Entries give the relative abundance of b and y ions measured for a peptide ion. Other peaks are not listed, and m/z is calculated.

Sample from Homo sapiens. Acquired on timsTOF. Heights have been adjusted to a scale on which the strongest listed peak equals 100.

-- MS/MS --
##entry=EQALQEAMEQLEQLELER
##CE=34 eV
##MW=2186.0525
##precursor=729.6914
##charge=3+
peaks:
258.108 ... 62 (b2)
304.162 ... 70 (y2)
329.146 ... 51 (b3)
417.246 ... 39 (y3)
442.230 ... 16 (b4)
546.288 ... 97 (y4)
570.288 ... 27 (b5)
659.372 ... 76 (y5)
699.331 ... 38 (b6)
770.368 ... 41 (b7)
787.431 ... 100 (y6)
873.422 ... 26 (y14²⁺)
901.408 ... 41 (b8)
916.473 ... 32 (y7)
1029.557 ... 38 (y8)
1030.451 ... 23 (b9)
1157.616 ... 20 (y9)
1158.510 ... 45 (b10)
1286.659 ... 26 (y10)
1400.636 ... 30 (b12)
1528.695 ... 30 (b13)

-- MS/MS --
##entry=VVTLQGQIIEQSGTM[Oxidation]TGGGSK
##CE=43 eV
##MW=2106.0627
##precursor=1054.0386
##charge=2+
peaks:
405.209 ... 53 (y5)
413.276 ... 74 (b4)
506.257 ... 63 (y6)
541.334 ... 53 (b5)
598.356 ... 26 (b6)
653.292 ... 37 (y7)
754.340 ... 30 (y8)
811.361 ... 38 (y9)
839.499 ... 56 (b8)
898.393 ... 49 (y10)
952.583 ... 100 (b9)
1026.452 ... 51 (y11)
1155.495 ... 41 (y12)
1209.684 ... 22 (b11)
1268.579 ... 85 (y13)
1353.737 ... 26 (b13)
1381.663 ... 32 (y14)
1694.801 ... 39 (y17)

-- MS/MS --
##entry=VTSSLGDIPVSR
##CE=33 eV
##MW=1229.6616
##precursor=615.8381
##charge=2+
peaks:
361.219 ... 16 (y3)
375.187 ... 31 (b4)
458.272 ... 76 (y4)
488.271 ... 13 (b5)
571.356 ... 32 (y5)
660.320 ... 7 (b7)
686.383 ... 33 (y6)
743.405 ... 100 (y7)
773.404 ... 20 (b8)
856.489 ... 9 (y8)
870.457 ... 26 (b9)
943.521 ... 21 (y9)
969.525 ... 16 (b10)
1030.553 ... 40 (y10)
1056.557 ... 14 (b11)
1131.600 ... 9 (y11)

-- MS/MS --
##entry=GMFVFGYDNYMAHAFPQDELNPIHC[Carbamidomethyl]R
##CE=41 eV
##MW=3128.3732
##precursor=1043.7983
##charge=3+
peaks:
336.138 ... 30 (b3)
435.206 ... 26 (b4)
455.240 ... 33 (y7²⁺)
519.761 ... 28 (y8²⁺)
582.274 ... 38 (b5)
639.296 ... 38 (b6)
682.345 ... 18 (y5)
689.830 ... 54 (y11²⁺)
763.364 ... 27 (y12²⁺)
802.359 ... 19 (b7)
867.412 ... 21 (y14²⁺)
909.472 ... 46 (y7)
917.386 ... 29 (b8)
1038.515 ... 31 (y8)
1049.983 ... 21 (y17²⁺)
1107.004 ... 44 (y18²⁺)
1164.518 ... 41 (y19²⁺)
1194.492 ... 31 (b10)
1246.050 ... 40 (y20²⁺)
1274.560 ... 19 (y21²⁺)
1348.094 ... 100 (y22²⁺)
1378.653 ... 22 (y11)
1397.629 ... 17 (y23²⁺)
1398.123 ... 37 (b24²⁺)
1471.163 ... 56 (y24²⁺)

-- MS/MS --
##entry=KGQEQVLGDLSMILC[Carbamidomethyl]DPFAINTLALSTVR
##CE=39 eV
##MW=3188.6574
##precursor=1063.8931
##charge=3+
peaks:
375.235 ... 45 (y3)
462.267 ... 62 (y4)
575.351 ... 43 (y5)
646.388 ... 32 (y6)
670.352 ... 60 (b6)
700.366 ... 64 (b13²⁺)
701.906 ... 25 (y13²⁺)
759.420 ... 55 (y14²⁺)
759.472 ... 30 (y7)
783.436 ... 26 (b7)
894.437 ... 68 (b16²⁺)
974.563 ... 26 (y9)
1016.498 ... 79 (b18²⁺)
1052.016 ... 58 (b19²⁺)
1061.555 ... 100 (y19²⁺)
1068.568 ... 60 (b10)
1108.558 ... 84 (b20²⁺)
1155.600 ... 18 (b11)
1204.122 ... 63 (y22²⁺)
1272.646 ... 89 (b23²⁺)
1286.641 ... 25 (b12)
1308.164 ... 51 (b24²⁺)
1364.706 ... 45 (b25²⁺)
1399.725 ... 26 (b13)
1402.805 ... 55 (y13)
1408.222 ... 20 (b26²⁺)
1517.832 ... 33 (y14)

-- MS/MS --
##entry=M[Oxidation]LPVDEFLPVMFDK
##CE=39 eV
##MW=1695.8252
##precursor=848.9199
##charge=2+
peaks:
261.127 ... 91 (b2)
262.140 ... 34 (y2)
358.180 ... 56 (b3)
409.208 ... 69 (y3)
457.248 ... 26 (b4)
540.249 ... 38 (y4)
572.275 ... 22 (b5)
701.317 ... 40 (b6)
736.370 ... 100 (y6)
848.386 ... 30 (b7)
849.454 ... 67 (y7)
961.470 ... 52 (b8)
996.522 ... 45 (y8)
1125.565 ... 49 (y9)
1157.591 ... 34 (b10)
1240.592 ... 59 (y10)
1288.632 ... 35 (b11)
1339.660 ... 40 (y11)
1436.713 ... 43 (y12)
1549.797 ... 46 (y13)
1550.727 ... 26 (b13)

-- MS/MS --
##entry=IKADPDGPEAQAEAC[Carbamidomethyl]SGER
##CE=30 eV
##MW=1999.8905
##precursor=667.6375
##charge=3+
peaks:
313.223 ... 29 (b3)
361.183 ... 32 (y3)
404.666 ... 27 (y7²⁺)
428.250 ... 11 (b4)
440.185 ... 25 (y8²⁺)
448.215 ... 26 (y4)
462.227 ... 48 (b9²⁺)
497.746 ... 38 (b10²⁺)
504.214 ... 47 (y9²⁺)
525.303 ... 19 (b5)
539.733 ... 28 (y10²⁺)
561.775 ... 100 (b11²⁺)
597.293 ... 82 (b12²⁺)
608.246 ... 44 (y5)
640.330 ... 32 (b6)
652.780 ... 37 (y12²⁺)
661.815 ... 63 (b13²⁺)
679.283 ... 57 (y6)
681.291 ... 43 (y13²⁺)
697.333 ... 29 (b14²⁺)
697.352 ... 82 (b7)
787.331 ... 40 (y15²⁺)
794.404 ... 15 (b8)
808.325 ... 22 (y7)
879.362 ... 26 (y8)
880.363 ... 35 (y17²⁺)
923.447 ... 18 (b9)
994.484 ... 11 (b10)
1007.421 ... 27 (y9)
1078.458 ... 17 (y10)
1122.543 ... 11 (b11)
1193.580 ... 8 (b12)
1322.622 ... 22 (b13)
1393.659 ... 25 (b14)

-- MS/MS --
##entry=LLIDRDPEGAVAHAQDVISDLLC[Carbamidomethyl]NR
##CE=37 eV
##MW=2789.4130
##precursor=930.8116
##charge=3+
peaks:
449.193 ... 34 (y3)
590.322 ... 34 (b11²⁺)
625.841 ... 83 (b12²⁺)
675.361 ... 25 (y5)
694.370 ... 47 (b13²⁺)
726.414 ... 31 (b6)
729.889 ... 42 (b14²⁺)
770.880 ... 20 (y13²⁺)
790.388 ... 17 (y6)
806.399 ... 49 (y14²⁺)
851.431 ... 54 (b16²⁺)
877.420 ... 27 (y7)
900.966 ... 41 (b17²⁺)
919.963 ... 100 (y17²⁺)
952.510 ... 49 (b8)
957.508 ... 32 (b18²⁺)
990.504 ... 25 (y8)
1001.024 ... 99 (b19²⁺)
1033.010 ... 57 (y19²⁺)
1058.537 ... 28 (b20²⁺)
1089.572 ... 27 (y9)
1171.621 ... 37 (b22²⁺)
1204.599 ... 23 (y10)
1251.636 ... 45 (b23²⁺)
1332.658 ... 40 (y11)
1387.733 ... 24 (b13)

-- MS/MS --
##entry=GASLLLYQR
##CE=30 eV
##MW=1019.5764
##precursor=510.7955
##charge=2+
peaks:
216.098 ... 13 (b3)
303.178 ... 14 (y2)
329.182 ... 12 (b4)
442.266 ... 8 (b5)
466.241 ... 33 (y3)
555.350 ... 5 (b6)
579.325 ... 100 (y4)
692.409 ... 29 (y5)
718.413 ... 12 (b7)
805.493 ... 25 (y6)
846.472 ... 14 (b8)
892.525 ... 21 (y7)

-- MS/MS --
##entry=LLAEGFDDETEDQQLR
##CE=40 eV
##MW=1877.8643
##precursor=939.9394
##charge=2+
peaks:
298.213 ... 65 (b3)
427.255 ... 100 (b4)
544.320 ... 87 (y4)
631.345 ... 30 (b6)
659.347 ... 52 (y5)
746.372 ... 62 (b7)
788.390 ... 19 (y6)
861.399 ... 24 (b8)
889.437 ... 48 (y7)
1018.480 ... 40 (y8)
1091.489 ... 18 (b10)
1133.507 ... 60 (y9)
1248.534 ... 22 (y10)
1395.602 ... 21 (y11)
1452.624 ... 21 (y12)
1652.703 ... 45 (y14)

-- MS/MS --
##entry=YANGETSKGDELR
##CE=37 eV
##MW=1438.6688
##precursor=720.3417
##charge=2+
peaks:
349.151 ... 47 (b3)
417.246 ... 72 (y3)
532.273 ... 52 (y4)
535.215 ... 100 (b5)
589.294 ... 49 (y5)
717.389 ... 45 (y6)
723.294 ... 41 (b7)
804.421 ... 42 (y7)
905.469 ... 42 (y8)
1023.438 ... 63 (b10)
1034.511 ... 53 (y9)
1152.480 ... 29 (b11)
1205.576 ... 54 (y11)
1265.564 ... 43 (b12)

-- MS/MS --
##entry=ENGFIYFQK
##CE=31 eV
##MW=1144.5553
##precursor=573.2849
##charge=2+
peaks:
275.171 ... 28 (y2)
301.114 ... 40 (b3)
422.240 ... 78 (y3)
448.183 ... 18 (b4)
561.267 ... 29 (b5)
585.303 ... 94 (y4)
698.387 ... 100 (y5)
724.330 ... 33 (b6)
845.456 ... 18 (y6)
902.477 ... 42 (y7)
999.457 ... 14 (b8)
1016.520 ... 16 (y8)

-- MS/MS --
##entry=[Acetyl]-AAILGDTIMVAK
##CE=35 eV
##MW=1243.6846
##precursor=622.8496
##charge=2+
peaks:
298.176 ... 59 (b3)
317.218 ... 34 (y3)
411.260 ... 20 (b4)
448.259 ... 21 (y4)
468.282 ... 13 (b5)
583.309 ... 16 (b6)
662.391 ... 20 (y6)
684.356 ... 10 (b7)
777.417 ... 18 (y7)
797.440 ... 11 (b8)
834.439 ... 100 (y8)
947.523 ... 73 (y9)
1060.607 ... 13 (y10)
1131.644 ... 13 (y11)